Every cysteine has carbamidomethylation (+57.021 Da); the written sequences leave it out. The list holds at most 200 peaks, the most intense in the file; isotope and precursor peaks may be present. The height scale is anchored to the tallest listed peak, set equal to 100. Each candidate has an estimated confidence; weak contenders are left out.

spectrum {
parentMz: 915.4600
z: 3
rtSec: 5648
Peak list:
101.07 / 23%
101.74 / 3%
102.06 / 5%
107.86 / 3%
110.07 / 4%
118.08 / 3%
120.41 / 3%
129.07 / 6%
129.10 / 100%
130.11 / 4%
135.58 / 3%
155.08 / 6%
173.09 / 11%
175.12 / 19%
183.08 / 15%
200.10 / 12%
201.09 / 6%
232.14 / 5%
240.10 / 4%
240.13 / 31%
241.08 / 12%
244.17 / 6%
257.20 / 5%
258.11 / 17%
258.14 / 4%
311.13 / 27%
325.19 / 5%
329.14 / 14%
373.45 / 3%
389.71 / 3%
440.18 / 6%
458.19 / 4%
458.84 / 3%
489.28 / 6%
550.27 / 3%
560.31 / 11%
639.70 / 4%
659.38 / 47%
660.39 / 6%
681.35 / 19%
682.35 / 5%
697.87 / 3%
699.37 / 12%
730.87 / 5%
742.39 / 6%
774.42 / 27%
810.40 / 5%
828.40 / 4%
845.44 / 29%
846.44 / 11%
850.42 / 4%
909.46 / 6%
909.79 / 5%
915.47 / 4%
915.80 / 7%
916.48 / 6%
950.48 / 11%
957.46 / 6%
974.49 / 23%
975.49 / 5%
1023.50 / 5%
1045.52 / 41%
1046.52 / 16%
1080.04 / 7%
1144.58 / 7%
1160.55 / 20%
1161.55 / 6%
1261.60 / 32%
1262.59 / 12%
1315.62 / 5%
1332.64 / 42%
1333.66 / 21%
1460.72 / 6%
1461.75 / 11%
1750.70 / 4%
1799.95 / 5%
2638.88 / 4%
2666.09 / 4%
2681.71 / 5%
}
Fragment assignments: 175.12 y1 +R, 489.28 y4 +SLN, 560.31 y5 +A, 659.38 y6 +V, 774.42 y7 +D, 845.44 y8 +A, 974.49 y9 +E, 1045.52 y10 +A, 1160.55 y11 +D, 1261.60 y12 +T, 1332.64 y13 +A, 1460.72 y14 +K, 730.87 y14^2+, 1023.50 y19^2+, 1080.04 y20^2+ +L, 201.09 b2 +EA, 329.14 b3 +Q, 458.19 b4 +E, 699.37 b6 +KL, 828.40 b7 +E, 742.39 b13^2+, 850.42 b15^2+ +TD, 950.48 b17^2+ +AE, 957.46 y9-NH3, 1315.62 y13-NH3, 183.08 b2-H2O, 311.13 b3-H2O, 440.18 b4-H2O, 681.35 b6-H2O, 810.40 b7-H2O, 697.87 b12-H2O^2+, 102.06 a1, 173.09 a2, 909.46 p-H2O^3+, 200.10 internal AQ, 240.10 internal QE-H2O, 240.13 internal EK-H2O, 257.20 internal KK, 258.11 internal QE, 258.14 internal EK, 101.07 Q immonium, 660.39 y6 iso1, 909.79 p-H2O^3+ iso1, 975.49 y9 iso1, 1161.55 y11 iso1
Sequence: EAQEKLEQAEKKATDAEADVASLNR
Assignment confidence: secure, 99%
Modified residues: none
Elemental formula: C113H190N34O45
Calculated monoisotopic mass: 2743.3624 Da
Precursor error: -1.6 ppm
Bond coverage: 18 of 24
Protein match: Tropomyosin beta chain (TPM2, P07951)
Location: 66-90
Organism: Homo sapiens
Residues whose order the peaks leave open: E1-A2, Q8-K11, S22-N24

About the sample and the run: The sample was taken from Homo sapiens. Sample details: material: primary fibroblasts; treatment: untreated control; extract: nuclear protein fraction; method: LC-MS/MS Q Exactive, data-dependent, label-free. Proteins were subjected to digestion with trypsin. Fragmentation: HCD.